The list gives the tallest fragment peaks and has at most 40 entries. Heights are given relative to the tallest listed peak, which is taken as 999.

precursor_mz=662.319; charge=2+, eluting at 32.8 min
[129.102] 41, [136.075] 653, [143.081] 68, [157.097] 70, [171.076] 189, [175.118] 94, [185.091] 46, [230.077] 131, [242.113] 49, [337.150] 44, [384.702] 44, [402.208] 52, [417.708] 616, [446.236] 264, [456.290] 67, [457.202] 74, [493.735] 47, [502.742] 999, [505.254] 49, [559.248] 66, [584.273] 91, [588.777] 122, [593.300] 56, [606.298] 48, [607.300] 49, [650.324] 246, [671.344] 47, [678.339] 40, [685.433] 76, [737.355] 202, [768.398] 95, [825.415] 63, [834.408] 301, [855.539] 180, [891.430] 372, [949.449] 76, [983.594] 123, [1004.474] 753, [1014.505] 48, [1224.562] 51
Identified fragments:
175.118: y1 +R
446.236: y4 +P(+15.99)GT
593.300: y5 +F
650.324: y6 +G
737.355: y7 +S
834.408: y8 +P
417.708: y8++
891.430: y9 +G
1004.474: y10 +P(+15.99)
502.742: y10++
584.273: y11++ +Y
1224.562: y12 +G
157.097: b2 +VG
493.735: y10-H2O++
129.102: a2
143.081: int P(+15.99)G-CO
171.076: int P(+15.99)G
185.091: int PS
242.113: int GPS
559.248: int P(+15.99)GPSGF
136.075: Imm-Y
Call: VGYP(+15.99)GPSGFP(+15.99)GTR
Est. probability: 75%

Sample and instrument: For digestion, trypsin was used. Spectra from LTQ Orbitrap Velos.